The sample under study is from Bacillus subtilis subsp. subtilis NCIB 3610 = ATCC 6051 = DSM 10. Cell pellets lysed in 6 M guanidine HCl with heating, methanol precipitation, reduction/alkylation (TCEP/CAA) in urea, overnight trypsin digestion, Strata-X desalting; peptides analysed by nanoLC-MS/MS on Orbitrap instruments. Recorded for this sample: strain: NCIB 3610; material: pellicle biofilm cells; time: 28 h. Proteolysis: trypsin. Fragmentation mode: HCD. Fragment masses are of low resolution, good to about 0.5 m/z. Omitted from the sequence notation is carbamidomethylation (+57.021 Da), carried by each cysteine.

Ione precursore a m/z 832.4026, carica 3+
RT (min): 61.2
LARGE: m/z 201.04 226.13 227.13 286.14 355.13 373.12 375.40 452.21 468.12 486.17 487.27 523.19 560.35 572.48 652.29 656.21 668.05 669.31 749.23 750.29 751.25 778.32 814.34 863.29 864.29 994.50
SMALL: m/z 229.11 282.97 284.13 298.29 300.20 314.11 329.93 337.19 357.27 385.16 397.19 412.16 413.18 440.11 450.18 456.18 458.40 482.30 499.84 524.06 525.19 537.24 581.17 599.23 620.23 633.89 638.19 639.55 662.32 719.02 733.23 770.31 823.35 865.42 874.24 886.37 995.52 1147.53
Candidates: {"TAISLLGLLDSEADTMN[Deamidated]PEANYR": "55%", "TAISLLGLLDSEADTMNPEANYR via the M+1 peak": "5%"}
The 1 Da shift has two readings: isotope or deamidation.
Neutral mass: 2494.186 Da
Matched peaks, taking the likeliest candidate:
| m/z | ion |
|---|---|
| 452.21 | y3 |
| 523.19 | y4 |
| 652.29 | y5 |
| 749.23 | y6 |
| 375.40 | y6 2+ |
| 286.14 | b3 |
| 373.12 | b4 |
| 486.17 | b5 |
| 599.23 | b6 |
| 355.13 | b4-H2O |
| 633.89 | b13-H2O 2+ |
| 750.29 | y6 13C |